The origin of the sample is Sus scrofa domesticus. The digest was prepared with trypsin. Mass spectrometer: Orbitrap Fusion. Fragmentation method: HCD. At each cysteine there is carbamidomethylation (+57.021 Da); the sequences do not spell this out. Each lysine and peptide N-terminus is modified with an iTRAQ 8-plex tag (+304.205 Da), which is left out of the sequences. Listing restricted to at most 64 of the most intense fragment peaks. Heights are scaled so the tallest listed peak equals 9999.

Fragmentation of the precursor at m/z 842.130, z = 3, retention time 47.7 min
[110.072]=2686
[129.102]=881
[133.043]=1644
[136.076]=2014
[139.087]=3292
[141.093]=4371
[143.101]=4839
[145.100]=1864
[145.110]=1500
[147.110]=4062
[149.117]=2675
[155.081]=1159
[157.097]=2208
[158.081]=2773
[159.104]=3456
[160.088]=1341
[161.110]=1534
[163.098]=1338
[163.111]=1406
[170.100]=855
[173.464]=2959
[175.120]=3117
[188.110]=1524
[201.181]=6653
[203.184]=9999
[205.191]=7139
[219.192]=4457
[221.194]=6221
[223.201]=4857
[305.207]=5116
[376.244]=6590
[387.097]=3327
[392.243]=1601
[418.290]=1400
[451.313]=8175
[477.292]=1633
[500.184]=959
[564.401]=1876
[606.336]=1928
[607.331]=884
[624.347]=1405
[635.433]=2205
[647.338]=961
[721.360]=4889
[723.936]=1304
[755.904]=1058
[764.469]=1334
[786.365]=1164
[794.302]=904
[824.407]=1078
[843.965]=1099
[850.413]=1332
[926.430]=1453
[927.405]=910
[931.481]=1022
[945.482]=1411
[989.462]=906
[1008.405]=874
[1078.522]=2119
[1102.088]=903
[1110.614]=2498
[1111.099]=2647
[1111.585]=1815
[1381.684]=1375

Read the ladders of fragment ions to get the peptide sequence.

Neutral precursor mass: 2523.368 Da, from m/z 842.130 at charge 3+.

For the y series, read from the C-terminus and start from water plus a proton (19.018):
y1 451.313: +432.295 = K(+304.21)
y2 564.401: +113.088 = L/I
y3 635.433: +71.032 = A
y4 764.469: +129.036 = E
Delta mass, final y ion to intact peptide (MH+): 1759.91 = an open gap

b ladder from the N-terminus, baseline proton = 1.007:
b1 376.244: +375.237 = A with the terminal +304.21
b2 477.292: +101.048 = T
b3 606.336: +129.044 = E
b4 721.360: +115.024 = D
b5 850.413: +129.053 = E
b7 1078.522: +228.109 = a gap (could be D + L/I, or E + V, or M + P, in either order)

Given the precursor mass, the b ion at 1078.522 and the y ion at 764.469 break bonds that are 682.39 apart: an open gap

Sequence with mass gaps: ATEDE{228.109}{682.39}EALK. Each L may be isoleucine.

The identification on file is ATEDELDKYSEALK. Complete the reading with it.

- LD: calculated 228.111, observed 228.109
- K[+304.2054]YS: calculated 682.396, observed 682.39
Peptide mass: 2523.384 Da (calculated).

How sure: almost certain, 99%
Peak identities:
| m/z | ion |
|---|---|
| 136.076 | imm(Y) |
| 305.207 | whole tag |
| 376.244 | b(1) |
| 451.313 | y(1) |
| 477.292 | b(2) |
| 564.401 | y(2) |
| 606.336 | b(3) |
| 635.433 | y(3) |
| 721.360 | b(4) |
| 723.936 | y(7)++ |
| 755.904 | b(8)++ |
| 764.469 | y(4) |
| 850.413 | b(5) |
| 945.482 | b(11)++ |
| 1078.522 | b(7) |